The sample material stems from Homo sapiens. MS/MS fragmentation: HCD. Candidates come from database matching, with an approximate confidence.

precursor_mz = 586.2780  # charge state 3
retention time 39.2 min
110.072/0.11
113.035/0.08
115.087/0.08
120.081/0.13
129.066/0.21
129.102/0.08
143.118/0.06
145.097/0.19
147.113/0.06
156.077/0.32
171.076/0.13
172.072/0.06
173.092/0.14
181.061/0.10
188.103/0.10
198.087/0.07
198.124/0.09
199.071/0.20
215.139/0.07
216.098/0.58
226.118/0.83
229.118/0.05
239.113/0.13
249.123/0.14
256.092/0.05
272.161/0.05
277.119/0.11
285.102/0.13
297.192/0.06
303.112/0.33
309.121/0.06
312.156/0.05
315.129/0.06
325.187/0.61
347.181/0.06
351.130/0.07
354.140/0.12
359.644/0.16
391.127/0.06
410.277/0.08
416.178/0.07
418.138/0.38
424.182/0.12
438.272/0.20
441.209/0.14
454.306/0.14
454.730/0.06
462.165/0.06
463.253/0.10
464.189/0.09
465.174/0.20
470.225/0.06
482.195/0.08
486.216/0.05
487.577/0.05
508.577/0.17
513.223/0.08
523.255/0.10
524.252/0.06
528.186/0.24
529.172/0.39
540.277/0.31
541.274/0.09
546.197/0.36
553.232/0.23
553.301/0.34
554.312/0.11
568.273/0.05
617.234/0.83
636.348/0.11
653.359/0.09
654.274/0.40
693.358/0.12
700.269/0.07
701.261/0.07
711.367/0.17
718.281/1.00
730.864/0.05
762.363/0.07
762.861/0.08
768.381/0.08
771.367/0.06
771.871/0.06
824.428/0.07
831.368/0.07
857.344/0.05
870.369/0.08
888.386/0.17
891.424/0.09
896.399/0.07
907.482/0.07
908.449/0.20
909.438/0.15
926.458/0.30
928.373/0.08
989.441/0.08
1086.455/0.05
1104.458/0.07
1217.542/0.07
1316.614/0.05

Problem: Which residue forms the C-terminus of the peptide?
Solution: H = histidine.

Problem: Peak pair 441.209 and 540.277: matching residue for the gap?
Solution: Between the peaks lies a gap of 99.068, matching valine (V), for which the residue mass is 99.068.

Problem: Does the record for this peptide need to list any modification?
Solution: Yes, this peptide carries oxidation on M15.

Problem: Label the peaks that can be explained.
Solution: H immonium 110.072 | int. TA-CO 145.097 | y1 156.077 | int. TA 173.092 | a2 188.103 | b2-H2O 198.087 | int. PQ-CO 198.124 | b2-NH3 199.071 | int. LT 215.139 | b2 216.098 | int. PQ 226.118 | int. LD 229.118 | y2-CH4SO 239.113 | int. TGL 272.161 | y2-H2O 285.102 | y2 303.112 | y5 2+ 309.121 | int. AQD 315.129 | int. PQV 325.187 | y6-NH3 2+ 351.130 | y3-CH4SO 354.140 | y6 2+ 359.644 | int. QDM(ox) 391.127 | int. TAQD 416.178 | y3 418.138 | b4-NH3 424.182 | int. PQVL 438.272 | b4 441.209 | int. AQDM(ox) 462.165 | y9-H2O 2+ 486.216 | b5-NH3 523.255 | y4-H2O 528.186 | y4-NH3 529.172 | b5 540.277 | y4 546.197 | y5-CH4SO 553.232 | int. PQVLD 553.301 | y5 617.234 | b6 653.359 | y6-H2O 700.269 | y6-NH3 701.261 | y6 718.281 | y14-H2O 2+ 762.363 | y14-H2O 2+ iso1 762.861 | b7 768.381 | y14 2+ 771.367 | y14 2+ iso1 771.871 | y7 831.368 | y8-H2O 870.369 | y8 888.386 | b9-H2O 908.449 | b9-NH3 909.438 | b9 926.458 | y9 989.441 | y10-H2O 1086.455 | y10 1104.458 | y11 1217.542 | y12 1316.614

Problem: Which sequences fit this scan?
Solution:
  TNPQVLDTGLTAQDM(ox)H | high, 99%

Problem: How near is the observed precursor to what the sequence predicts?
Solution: The deviation from the calculated m/z of 586.2772 is +1.4 ppm.

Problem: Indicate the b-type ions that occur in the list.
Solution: b2, b4, b5, b6, b7 and b9.

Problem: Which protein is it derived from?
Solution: Low density lipoprotein receptor adapter protein 1 (LDLRAP1, Q5SW96), residues 267 to 282.